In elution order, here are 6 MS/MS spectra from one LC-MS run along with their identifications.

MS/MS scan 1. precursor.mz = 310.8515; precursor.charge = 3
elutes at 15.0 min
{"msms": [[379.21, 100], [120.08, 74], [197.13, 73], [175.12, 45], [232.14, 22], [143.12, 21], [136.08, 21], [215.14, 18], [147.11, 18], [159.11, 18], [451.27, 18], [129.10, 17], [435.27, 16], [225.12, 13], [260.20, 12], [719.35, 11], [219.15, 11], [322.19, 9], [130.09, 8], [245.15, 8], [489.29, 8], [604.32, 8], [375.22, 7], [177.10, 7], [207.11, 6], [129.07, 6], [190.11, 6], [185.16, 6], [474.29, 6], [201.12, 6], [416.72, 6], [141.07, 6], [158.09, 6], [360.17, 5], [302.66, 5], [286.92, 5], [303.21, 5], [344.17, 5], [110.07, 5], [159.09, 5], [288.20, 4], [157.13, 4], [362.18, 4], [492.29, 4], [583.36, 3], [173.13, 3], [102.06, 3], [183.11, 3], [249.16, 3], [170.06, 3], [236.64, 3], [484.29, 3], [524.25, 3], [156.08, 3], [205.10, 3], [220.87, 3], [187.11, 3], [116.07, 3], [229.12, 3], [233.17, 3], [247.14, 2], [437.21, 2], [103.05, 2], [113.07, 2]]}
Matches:
1) IAYVHSLK (90%)
Monoisotopic mass: 929.5335 Da
Share of listed intensity explained: 13%
Marked peaks: 147.11 [y1] | 260.20 [y2] | 484.29 [y4] | 583.36 [y5] | 129.10 [y1-18] | 130.09 [y1-17] | 157.13 [a2] | 110.07 [immonium H] | 136.08 [immonium Y]

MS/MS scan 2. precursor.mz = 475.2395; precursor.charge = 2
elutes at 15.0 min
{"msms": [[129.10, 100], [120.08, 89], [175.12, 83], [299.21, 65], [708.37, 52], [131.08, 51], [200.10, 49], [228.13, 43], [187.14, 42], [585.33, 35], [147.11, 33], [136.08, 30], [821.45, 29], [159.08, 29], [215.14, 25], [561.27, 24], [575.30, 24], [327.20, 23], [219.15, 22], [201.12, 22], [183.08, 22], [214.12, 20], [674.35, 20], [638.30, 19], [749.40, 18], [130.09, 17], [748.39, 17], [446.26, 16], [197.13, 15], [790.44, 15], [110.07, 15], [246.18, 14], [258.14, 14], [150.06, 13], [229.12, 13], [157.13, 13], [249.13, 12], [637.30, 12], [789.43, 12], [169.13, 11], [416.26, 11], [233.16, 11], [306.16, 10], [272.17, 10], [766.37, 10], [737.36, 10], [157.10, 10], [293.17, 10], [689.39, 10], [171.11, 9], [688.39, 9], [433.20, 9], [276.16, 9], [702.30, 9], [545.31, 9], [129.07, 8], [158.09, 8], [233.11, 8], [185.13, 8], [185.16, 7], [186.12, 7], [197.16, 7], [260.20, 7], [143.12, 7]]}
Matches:
1) AGFIQEER (98%)
Monoisotopic mass: 948.4665 Da
Share of listed intensity explained: 17%
Marked peaks: 175.12 [y1] | 433.20 [y3] | 561.27 [y4] | 674.35 [y5] | 129.07 [b2] | 158.09 [y1-17] | 120.08 [immonium F]

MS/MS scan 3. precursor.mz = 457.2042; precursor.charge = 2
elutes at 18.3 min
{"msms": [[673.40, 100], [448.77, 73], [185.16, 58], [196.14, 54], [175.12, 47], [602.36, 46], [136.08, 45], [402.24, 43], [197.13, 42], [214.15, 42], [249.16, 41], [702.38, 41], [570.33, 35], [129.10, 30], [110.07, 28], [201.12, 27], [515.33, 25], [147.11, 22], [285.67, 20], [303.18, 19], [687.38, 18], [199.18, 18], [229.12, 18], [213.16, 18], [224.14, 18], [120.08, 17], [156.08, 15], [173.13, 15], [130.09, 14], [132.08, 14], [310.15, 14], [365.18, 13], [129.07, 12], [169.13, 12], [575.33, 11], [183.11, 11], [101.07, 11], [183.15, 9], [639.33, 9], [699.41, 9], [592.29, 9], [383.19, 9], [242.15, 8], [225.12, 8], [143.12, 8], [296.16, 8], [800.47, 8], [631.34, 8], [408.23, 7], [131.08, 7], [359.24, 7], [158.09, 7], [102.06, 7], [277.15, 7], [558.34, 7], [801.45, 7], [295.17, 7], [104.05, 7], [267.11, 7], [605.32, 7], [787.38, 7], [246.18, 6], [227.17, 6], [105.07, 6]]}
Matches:
1) NC(cam)GLM(ox)FR (90%)
Monoisotopic mass: 912.3946 Da
Share of listed intensity explained: 8%
Marked peaks: 175.12 [y1] | 639.33 [y5] | 158.09 [y1-17] | 575.33 [y5-64] | 104.05 [immonium M] | 120.08 [immonium F]
Probably co-isolated: QIASLVQR (2+), giving 242.15 [b2] | 303.18 [y2] | 402.24 [y3] | 515.33 [y4] | 602.36 [y5] | 673.40 [y6]

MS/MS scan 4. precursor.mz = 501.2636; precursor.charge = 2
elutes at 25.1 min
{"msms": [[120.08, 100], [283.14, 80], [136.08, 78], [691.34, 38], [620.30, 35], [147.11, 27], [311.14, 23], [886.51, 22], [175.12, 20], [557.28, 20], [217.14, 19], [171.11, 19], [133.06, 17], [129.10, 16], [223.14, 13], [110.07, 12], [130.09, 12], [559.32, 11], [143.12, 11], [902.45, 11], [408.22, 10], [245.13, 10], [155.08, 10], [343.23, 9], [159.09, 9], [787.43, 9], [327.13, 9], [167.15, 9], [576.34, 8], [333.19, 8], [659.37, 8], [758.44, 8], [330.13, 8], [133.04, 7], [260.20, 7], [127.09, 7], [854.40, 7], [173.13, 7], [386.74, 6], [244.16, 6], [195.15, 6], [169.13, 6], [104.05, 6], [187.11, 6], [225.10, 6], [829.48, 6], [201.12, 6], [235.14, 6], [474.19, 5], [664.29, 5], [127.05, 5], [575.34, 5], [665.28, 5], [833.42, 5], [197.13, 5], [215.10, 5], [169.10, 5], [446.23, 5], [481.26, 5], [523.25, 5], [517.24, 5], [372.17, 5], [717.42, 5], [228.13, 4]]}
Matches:
1) VDDLLEAAR (85%)
2) anything else (15%)
Monoisotopic mass: 1000.5189 Da
Share of listed intensity explained: 9%
Protein: Uncharacterized protein At5g12320 (At5g12320, Q94CL0)
Marked peaks: 175.12 [y1] | 446.23 [y4] | 559.32 [y5] | 787.43 [y7] | 902.45 [y8] | 215.10 [b2] | 330.13 [b3] | 187.11 [a2]

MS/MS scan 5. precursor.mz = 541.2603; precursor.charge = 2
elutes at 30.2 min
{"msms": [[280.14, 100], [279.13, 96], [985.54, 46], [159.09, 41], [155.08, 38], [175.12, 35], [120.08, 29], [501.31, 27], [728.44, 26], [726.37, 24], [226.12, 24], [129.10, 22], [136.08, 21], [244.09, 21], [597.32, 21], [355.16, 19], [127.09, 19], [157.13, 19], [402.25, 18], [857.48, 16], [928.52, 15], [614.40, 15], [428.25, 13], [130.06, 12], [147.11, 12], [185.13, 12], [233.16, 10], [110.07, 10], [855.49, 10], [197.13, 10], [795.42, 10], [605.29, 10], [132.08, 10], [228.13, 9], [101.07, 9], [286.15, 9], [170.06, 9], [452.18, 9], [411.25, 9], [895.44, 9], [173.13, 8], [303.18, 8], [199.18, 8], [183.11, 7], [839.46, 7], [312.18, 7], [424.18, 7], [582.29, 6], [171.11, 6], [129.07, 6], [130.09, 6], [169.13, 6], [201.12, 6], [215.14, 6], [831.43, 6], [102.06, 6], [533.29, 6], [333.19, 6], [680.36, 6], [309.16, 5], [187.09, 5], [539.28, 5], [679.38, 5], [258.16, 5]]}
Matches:
1) WSQSLM(ox)WK (90%)
Monoisotopic mass: 1080.5063 Da
Share of listed intensity explained: 11%
Marked peaks: 147.11 [y1] | 333.19 [y2] | 680.36 [y5] | 895.44 [y7] | 129.10 [y1-18] | 130.09 [y1-17] | 831.43 [y7-64] | 101.07 [immonium Q] | 159.09 [immonium W]

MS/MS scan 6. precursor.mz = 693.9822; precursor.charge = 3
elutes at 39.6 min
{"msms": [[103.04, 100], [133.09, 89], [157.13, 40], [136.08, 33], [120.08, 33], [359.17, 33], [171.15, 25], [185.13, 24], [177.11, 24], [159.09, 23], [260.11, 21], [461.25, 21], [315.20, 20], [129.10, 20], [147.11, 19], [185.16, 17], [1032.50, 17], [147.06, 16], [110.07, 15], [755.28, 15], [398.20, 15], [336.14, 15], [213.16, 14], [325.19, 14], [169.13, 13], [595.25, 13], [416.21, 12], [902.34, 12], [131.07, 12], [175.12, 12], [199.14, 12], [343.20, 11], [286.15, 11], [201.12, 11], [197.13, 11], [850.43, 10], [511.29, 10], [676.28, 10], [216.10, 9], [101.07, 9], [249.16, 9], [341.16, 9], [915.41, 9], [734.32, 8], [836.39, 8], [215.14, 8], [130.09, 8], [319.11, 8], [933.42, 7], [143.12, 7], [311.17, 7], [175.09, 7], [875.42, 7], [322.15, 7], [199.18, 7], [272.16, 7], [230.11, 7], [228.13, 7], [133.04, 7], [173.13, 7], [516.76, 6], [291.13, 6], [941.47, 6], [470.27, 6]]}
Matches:
1) ALLEWHNVSQFC(cam)GSC(cam)GSK (90%)
Monoisotopic mass: 2078.9302 Da
Share of listed intensity explained: 23%
Marked peaks: 147.11 [y1] | 595.25 [y6] | 755.28 [y7] | 902.34 [y8] | 185.13 [b2] | 129.10 [y1-18] | 130.09 [y1-17] | 157.13 [a2] | 101.07 [immonium Q] | 110.07 [immonium H] | 120.08 [immonium F] | 133.04 [immonium C(cam)] | 159.09 [immonium W]

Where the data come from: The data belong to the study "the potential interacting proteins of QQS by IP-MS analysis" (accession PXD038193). The sample analysed here came from Arabidopsis thaliana. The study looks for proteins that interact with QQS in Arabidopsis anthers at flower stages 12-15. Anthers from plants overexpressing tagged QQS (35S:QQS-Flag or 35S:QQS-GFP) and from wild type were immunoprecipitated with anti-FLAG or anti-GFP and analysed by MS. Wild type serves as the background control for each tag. Experimental condition: material: anthers; time: flower stage 12-15; genotype: QQS overexpression (35S:QQS-Flag); extract: anti-FLAG immunoprecipitation. The proteins had been digested by trypsin. Instrument: LTQ; fragmentation: HCD.